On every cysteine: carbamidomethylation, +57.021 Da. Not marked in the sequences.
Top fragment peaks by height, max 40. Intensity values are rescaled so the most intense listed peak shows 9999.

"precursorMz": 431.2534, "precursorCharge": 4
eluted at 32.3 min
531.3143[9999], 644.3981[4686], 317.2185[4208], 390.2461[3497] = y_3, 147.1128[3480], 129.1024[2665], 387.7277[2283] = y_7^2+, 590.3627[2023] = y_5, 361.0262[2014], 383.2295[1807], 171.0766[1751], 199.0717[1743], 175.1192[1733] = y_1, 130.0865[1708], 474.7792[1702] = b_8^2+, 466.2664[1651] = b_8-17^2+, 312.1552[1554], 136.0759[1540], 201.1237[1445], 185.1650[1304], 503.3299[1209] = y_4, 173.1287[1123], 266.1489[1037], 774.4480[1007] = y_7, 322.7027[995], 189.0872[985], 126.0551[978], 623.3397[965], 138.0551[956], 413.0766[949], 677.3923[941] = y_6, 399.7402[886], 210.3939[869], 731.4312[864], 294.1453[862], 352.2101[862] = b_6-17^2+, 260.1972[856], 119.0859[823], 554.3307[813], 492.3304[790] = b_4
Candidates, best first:
* KIIHIDIDPSSISKR (0.99)
Chemical formula: C76H132N22O23
Theoretical neutral mass: 1720.9836 Da
Precursor error: +0.5 ppm
Share of listed intensity explained: 25%
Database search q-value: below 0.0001
Precursor neutral mass: 1720.984 Da
Residues whose order the peaks leave open: K1-H4, I5-D8, S13-K14

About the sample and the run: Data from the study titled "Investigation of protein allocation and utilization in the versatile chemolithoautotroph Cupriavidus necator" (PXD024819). The sample was prepared from Cupriavidus necator H16. Sample details: strain: H16 (DSM 428); genome: GCA_000009285.2; material: whole cells; setting: chemostat steady state; medium: minimal medium, ammonium limitation (fructose carbon source); dilution rate: 0.20 per hour. Digest: trypsin. Instrument: Q Exactive HF; fragmentation: HCD.